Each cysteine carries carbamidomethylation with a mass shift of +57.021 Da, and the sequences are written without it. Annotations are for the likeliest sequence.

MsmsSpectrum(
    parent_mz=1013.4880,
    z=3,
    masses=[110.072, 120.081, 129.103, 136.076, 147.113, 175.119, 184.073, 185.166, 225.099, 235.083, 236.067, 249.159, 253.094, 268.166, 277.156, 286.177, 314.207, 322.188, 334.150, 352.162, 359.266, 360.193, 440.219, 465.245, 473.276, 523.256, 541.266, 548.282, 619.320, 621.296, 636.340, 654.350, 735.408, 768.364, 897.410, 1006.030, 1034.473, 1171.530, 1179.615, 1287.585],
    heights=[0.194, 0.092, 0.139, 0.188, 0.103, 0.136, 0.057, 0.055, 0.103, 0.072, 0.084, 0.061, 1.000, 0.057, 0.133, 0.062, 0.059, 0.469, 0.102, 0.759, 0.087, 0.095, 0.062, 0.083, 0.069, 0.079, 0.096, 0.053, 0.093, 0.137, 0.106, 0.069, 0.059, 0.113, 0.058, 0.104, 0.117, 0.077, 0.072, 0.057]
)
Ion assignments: {"imm H": 110.072, "imm F": 120.081, "imm Y": 136.076, "y(1)": 175.119, "a(2)": 225.099, "b(2)-H2O": 235.083, "b(2)": 253.094, "int. ITA-H2O": 268.166, "int. ITA": 286.177, "int. VIT": 314.207, "y(2)": 322.188, "b(3)-H2O": 334.150, "b(3)": 352.162, "b(4)": 465.245, "b(5)-H2O": 548.282, "b(6)-H2O": 619.320, "y(5)": 621.296, "y(6)": 768.364, "y(7)": 897.410, "y(8)": 1034.473, "y(9)": 1171.530}
Call: DHVITALVTLGEGYHNFHHEFPSDFR
Match confidence: 0.90
Not ruled out: -
Modifications: none; Precursor error: -1.6 ppm; Matched intensity: 72%; Protein's organism: Neurospora crassa; Precursor neutral mass: 3037.442 Da

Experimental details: Material from Neurospora crassa was analysed. The sample: strain: FGSC 2489; genotype: wild type; medium: Vogel's salts, pre-grown on 2% sucrose; treatment: D-galacturonic acid + L-rhamnose; dose: 1 mM each; time: 2 minute. The peptides result from digestion with trypsin. The spectra were recorded on Q Exactive.